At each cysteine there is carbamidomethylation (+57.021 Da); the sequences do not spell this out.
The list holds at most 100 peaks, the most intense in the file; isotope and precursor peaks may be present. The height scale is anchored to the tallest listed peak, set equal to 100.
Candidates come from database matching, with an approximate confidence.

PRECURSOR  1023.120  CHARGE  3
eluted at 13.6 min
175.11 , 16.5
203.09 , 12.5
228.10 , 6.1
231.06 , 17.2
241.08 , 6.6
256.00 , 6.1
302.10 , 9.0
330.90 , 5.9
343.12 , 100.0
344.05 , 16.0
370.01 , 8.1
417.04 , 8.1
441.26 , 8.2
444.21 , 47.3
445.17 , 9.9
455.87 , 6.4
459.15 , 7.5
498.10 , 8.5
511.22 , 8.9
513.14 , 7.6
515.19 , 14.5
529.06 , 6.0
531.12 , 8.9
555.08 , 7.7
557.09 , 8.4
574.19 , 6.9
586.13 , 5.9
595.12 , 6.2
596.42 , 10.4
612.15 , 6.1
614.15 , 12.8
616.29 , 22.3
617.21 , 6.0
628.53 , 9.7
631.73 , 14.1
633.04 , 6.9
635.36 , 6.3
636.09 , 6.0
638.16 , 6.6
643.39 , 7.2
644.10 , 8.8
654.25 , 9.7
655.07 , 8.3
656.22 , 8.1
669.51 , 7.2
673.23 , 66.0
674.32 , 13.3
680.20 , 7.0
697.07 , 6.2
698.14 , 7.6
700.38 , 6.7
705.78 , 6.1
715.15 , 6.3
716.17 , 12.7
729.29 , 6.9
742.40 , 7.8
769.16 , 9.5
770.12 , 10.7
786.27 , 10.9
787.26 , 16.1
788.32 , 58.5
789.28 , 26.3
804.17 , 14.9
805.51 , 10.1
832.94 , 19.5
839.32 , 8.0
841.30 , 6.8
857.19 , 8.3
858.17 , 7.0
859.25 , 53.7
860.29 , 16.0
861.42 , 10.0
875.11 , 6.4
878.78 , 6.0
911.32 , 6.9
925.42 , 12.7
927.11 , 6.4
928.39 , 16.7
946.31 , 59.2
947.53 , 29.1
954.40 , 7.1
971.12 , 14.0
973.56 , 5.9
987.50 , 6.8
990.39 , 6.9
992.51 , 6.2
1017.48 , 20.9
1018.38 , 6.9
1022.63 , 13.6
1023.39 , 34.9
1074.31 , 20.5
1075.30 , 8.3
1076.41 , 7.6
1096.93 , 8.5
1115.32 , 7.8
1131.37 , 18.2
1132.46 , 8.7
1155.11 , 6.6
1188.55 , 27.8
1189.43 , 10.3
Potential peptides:
1. TEADNTTAANSGGGGVGSGTSSGGGASAN[+0.9840]GTATPAR - 95%
Mods: deamidation on N29 | Intensity explained: 62% | Bonds covered: 19 of 35 | Protein's organism: Drosophila melanogaster | Precursor neutral mass: 3066.338 Da | Residues whose order the peaks leave open: T1-E2, T6-A9, N10-V16, G17-S22, P34-A35
Peak labels:
  175.11 y1
  343.12 y3
  444.21 y4
  515.19 y5
  616.29 y6
  673.23 y7
  788.32 y8
  859.25 y9
  946.31 y10
  1017.48 y11
  1074.31 y12
  1131.37 y13
  1188.55 y14
  832.94 y20^2
  1096.93 y27^2
  231.06 b2
  302.10 b3
  417.04 b4
  531.12 b5
  228.10 y2-18
  498.10 y5-17
  841.30 y9-18
  928.39 y10-18
  513.14 b5-18
  614.15 b6-18
  715.15 b7-18
  716.17 b7-17
  786.27 b8-18
  787.26 b8-17
  857.19 b9-18
  1115.32 b12-18
  203.09 a2
  804.17 b8 or y19^2
  445.17 y4 13C
  617.21 y6 13C
  674.32 y7 13C
  789.28 y8 13C
  860.29 y9 13C
  1018.38 y11 13C
  1075.30 y12 13C
  1189.43 y14 13C

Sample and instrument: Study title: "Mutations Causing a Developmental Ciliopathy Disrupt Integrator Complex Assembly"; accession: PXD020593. The study's record names Drosophila melanogaster and Homo sapiens. Sample details: strain: S2. Proteins were cut into peptides with trypsin. Acquisition instrument: Orbitrap Fusion. Low-resolution MS/MS; allow 0.5 m/z on fragment masses.